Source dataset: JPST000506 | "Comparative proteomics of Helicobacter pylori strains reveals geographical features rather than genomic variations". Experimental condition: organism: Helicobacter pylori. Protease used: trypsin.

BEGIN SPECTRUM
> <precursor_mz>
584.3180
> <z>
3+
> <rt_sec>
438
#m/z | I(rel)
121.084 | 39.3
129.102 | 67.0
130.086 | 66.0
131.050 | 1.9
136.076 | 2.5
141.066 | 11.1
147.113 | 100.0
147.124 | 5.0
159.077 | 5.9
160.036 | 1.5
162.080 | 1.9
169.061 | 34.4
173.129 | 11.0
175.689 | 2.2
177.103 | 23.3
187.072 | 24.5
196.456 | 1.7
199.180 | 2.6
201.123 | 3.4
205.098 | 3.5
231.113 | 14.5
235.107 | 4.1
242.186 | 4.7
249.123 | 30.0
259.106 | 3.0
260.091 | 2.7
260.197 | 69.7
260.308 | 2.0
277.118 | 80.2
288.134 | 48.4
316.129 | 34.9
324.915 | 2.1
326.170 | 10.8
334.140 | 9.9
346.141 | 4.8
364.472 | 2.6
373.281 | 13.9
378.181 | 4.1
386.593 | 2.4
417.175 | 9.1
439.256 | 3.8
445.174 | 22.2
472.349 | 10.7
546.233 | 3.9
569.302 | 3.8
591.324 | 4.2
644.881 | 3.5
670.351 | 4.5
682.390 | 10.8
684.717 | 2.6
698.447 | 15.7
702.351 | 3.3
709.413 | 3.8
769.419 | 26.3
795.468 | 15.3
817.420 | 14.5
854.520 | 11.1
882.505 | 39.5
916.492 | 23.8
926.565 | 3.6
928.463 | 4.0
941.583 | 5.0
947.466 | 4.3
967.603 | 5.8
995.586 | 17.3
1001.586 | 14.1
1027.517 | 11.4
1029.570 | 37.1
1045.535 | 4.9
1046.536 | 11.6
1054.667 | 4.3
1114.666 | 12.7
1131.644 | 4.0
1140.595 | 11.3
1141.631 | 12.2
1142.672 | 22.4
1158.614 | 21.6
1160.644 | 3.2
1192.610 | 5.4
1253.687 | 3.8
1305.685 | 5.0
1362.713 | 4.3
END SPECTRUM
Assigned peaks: 147.113 y1; 260.197 y2; 373.281 y3; 472.349 y4; 698.447 y6; 941.583 y8; 1054.667 y9; 644.881 y11 2+; 709.413 y12 2+; 187.072 b2; 334.140 b3; 129.102 y1-H2O; 130.086 y1-NH3; 242.186 y2-H2O; 169.061 b2-H2O; 316.129 b3-H2O; 445.174 b4-H2O; 159.077 a2; 326.170 internal-PEV; 439.256 internal-PEVI
Best candidate: EGFEFSISRPEVIIK, 99%
Modifications: none
Precursor error: +1.2 ppm
Bonds covered: 10 of 14
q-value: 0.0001
Source protein: Large ribosomal subunit assembly factor BipA (bipA, O25225)
Taxon: Helicobacter pylori
Order taken from the database: E1-G2, F5-S6, S8-R9, P10-E11